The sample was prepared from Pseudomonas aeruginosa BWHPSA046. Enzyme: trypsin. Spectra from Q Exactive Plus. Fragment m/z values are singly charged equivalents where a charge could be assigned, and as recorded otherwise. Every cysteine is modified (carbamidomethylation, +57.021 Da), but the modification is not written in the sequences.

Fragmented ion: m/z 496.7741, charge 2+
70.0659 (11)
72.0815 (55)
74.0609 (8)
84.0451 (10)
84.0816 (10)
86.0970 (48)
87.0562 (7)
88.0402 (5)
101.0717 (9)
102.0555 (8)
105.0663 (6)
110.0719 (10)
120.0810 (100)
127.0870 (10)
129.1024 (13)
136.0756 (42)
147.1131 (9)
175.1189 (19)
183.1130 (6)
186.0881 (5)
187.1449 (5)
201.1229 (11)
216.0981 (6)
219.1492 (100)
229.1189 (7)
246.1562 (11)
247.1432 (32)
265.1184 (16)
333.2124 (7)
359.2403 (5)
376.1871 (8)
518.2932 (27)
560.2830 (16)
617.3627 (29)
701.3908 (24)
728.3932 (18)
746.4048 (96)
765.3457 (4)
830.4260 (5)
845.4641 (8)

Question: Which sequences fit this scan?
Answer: FVEVGQSVK
Probability correct: 0.99

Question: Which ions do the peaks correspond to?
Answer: 147.1131 -> y1, 333.2124 -> y3, 518.2932 -> y5, 617.3627 -> y6, 746.4048 -> y7, 845.4641 -> y8, 247.1432 -> b2, 376.1871 -> b3, 129.1024 -> y1-H2O, 728.3932 -> y7-H2O, 219.1492 -> a2, 186.0881 -> int. GQ, 201.1229 -> int. VE-CO, 216.0981 -> int. QS, 229.1189 -> int. VE, 72.0815 -> V immonium, 84.0451 -> E-H2O immonium, 84.0816 -> K-NH3 immonium, 101.0717 -> Q immonium, 102.0555 -> E immonium, 120.0810 -> F immonium

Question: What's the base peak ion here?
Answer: The signal at m/z 219.1492 is annotated a2: the first 2 residues (FV), charge 1+, minus CO.